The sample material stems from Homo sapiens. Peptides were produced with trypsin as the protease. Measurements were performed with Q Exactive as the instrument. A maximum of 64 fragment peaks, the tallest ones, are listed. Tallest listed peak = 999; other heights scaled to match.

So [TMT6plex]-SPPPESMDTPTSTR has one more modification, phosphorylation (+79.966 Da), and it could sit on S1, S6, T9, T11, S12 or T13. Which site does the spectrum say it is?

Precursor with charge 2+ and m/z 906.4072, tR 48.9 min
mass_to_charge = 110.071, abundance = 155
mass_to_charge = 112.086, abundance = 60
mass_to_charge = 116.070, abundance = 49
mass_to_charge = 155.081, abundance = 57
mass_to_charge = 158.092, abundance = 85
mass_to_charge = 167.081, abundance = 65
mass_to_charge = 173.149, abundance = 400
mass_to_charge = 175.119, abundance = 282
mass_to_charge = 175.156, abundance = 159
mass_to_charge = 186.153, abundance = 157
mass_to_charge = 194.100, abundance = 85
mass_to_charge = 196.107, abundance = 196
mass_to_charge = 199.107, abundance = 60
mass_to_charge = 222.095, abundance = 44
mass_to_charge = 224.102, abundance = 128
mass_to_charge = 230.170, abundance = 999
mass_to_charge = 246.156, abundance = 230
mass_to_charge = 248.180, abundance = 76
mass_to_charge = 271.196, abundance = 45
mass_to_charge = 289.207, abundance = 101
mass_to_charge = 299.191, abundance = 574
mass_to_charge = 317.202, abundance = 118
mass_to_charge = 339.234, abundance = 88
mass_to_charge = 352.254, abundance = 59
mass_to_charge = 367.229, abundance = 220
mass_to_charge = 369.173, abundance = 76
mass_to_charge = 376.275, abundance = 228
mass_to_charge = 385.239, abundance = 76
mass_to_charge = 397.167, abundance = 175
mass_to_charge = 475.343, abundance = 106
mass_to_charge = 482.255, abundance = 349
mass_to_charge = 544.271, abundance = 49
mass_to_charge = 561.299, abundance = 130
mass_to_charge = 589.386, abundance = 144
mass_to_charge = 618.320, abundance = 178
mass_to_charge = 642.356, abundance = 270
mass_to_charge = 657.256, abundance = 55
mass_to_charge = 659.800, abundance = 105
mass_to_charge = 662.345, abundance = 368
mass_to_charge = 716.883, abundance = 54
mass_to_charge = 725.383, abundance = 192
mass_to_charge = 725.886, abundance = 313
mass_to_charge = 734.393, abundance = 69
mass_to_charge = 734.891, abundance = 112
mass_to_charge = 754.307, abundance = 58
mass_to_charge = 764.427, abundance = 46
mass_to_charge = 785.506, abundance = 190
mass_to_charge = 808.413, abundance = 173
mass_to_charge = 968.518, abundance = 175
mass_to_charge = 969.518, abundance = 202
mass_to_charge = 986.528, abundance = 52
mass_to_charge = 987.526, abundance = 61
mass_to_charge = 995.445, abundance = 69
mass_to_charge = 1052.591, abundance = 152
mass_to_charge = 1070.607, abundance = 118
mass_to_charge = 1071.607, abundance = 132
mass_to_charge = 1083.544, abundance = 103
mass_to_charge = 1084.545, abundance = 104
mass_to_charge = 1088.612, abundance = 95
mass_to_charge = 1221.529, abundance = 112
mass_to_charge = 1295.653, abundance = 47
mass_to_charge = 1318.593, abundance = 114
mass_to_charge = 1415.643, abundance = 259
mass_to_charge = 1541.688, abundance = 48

The modification resides on S1; written in full, [TMT6plex]-S[Phospho]PPPESMDTPTSTR. Evidence: b1 at 397.167, y12 at 1318.593 and y13 at 1415.643. Fits S1. Does not fit S6. Checked against b1 at 397.167, y6 at 662.345 and y13 at 1415.643: S1 fits, no fit for T9. The signal assigned to b1 at 397.167, y6 at 662.345 and y13 at 1415.643 is compatible with S1 and not with T11.

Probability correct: 99%
Ions assigned:
- 175.12: y1
- 561.30: y5
- 662.35: y6
- 995.45: y9
- 1221.53: y11
- 1318.59: y12
- 659.80: y12^2
- 1415.64: y13
- 397.17: b1
- 158.09: y1-NH3
- 544.27: y5-NH3
- 369.17: a1
- 112.09: immonium R-NH3
- 230.17: cleaved tag